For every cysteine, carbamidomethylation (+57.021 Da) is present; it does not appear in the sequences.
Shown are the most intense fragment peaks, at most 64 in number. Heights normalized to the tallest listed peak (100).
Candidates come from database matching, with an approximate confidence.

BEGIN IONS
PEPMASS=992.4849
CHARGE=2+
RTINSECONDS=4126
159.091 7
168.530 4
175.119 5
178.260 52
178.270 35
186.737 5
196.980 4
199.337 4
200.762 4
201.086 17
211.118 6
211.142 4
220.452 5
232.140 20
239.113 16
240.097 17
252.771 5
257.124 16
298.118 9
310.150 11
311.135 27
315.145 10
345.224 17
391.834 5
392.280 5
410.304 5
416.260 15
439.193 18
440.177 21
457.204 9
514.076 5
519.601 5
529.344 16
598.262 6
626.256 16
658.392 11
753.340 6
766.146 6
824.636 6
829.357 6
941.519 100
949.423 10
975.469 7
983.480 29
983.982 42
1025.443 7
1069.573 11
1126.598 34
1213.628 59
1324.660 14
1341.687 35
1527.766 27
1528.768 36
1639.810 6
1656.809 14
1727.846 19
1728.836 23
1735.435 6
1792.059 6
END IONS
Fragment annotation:
| m/z | ion |
|---|---|
| 175.119 | y1 +R |
| 232.140 | y2 +G |
| 345.224 | y3 +L |
| 416.260 | y4 +A |
| 529.344 | y5 +L |
| 658.392 | y6 +E |
| 941.519 | y8 +PW |
| 1069.573 | y9 +Q |
| 1126.598 | y10 +G |
| 1213.628 | y11 +S |
| 1341.687 | y12 +Q |
| 1527.766 | y13 +W |
| 1656.809 | y14 +E |
| 1727.846 | y15 +A |
| 257.124 | b2 +QQ |
| 457.204 | b4 +AE |
| 1324.660 | y12-NH3 |
| 239.113 | b2-H2O |
| 240.097 | b2-NH3 |
| 310.150 | b3-H2O |
| 311.135 | b3-NH3 |
| 439.193 | b4-H2O |
| 440.177 | b4-NH3 |
| 626.256 | b5-NH3 |
| 1025.443 | b9-H2O |
| 983.480 | parent-H2O^2+ |
| 201.086 | int(AE) |
| 315.145 | int(WQ) |
| 159.091 | W immonium |
| 983.982 | parent-H2O^2+ 13C |
| 1528.768 | y13 13C |
| 1728.836 | y15 13C |
Interpretation: QQAEWQSGQPWELALGR [99%]
Modified residues: none; Formula: C88H130N26O27; Monoisotopic mass: 1982.9599 Da; Precursor error: -2.3 ppm; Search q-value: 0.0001; From protein: Apolipoprotein E (APOE, P05770); Location: 34-50; Observed mass: 1982.955 Da

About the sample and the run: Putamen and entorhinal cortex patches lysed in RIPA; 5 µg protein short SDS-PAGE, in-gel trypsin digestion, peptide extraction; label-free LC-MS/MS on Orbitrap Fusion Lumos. enzyme=trypsin. MS2 spectra: HCD, acquired on Orbitrap Fusion Lumos.